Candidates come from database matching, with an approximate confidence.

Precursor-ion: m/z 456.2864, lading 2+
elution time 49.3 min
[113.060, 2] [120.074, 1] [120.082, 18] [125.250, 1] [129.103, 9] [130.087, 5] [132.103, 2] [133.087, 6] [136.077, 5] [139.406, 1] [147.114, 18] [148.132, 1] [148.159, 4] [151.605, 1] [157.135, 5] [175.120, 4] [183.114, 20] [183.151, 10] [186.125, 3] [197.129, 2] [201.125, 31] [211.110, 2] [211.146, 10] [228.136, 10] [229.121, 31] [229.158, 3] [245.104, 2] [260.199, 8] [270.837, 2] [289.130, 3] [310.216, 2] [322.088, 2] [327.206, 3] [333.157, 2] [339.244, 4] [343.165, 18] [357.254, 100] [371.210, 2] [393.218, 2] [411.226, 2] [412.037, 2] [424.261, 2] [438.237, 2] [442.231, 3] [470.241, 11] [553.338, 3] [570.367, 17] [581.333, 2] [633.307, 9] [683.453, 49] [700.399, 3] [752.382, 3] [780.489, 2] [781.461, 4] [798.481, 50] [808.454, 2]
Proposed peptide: LDLNVPLK
Match probability: 99%
Other contenders: nothing close
Formula: C42H74N10O12 | Monoisotopic mass: 910.5488 Da
Assignments: 147.114 is y1; 260.199 is y2; 357.254 is y3; 570.367 is y5; 683.453 is y6; 798.481 is y7; 229.121 is b2; 129.103 is y1-H2O; 130.087 is y1-NH3; 339.244 is y3-H2O; 553.338 is y5-NH3; 781.461 is y7-NH3; 211.110 is b2-H2O; 438.237 is b4-H2O; 201.125 is a2; 183.151 is internal PL-CO; 197.129 is internal VP; 211.146 is internal PL; 228.136 is internal LN; 310.216 is internal VPL; 327.206 is internal LNV; 343.165 is internal DLN; 424.261 is internal LNVP; 442.231 is internal DLNV

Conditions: The protease used was trypsin. Fragmentation by HCD; spectra measured on Orbitrap Fusion.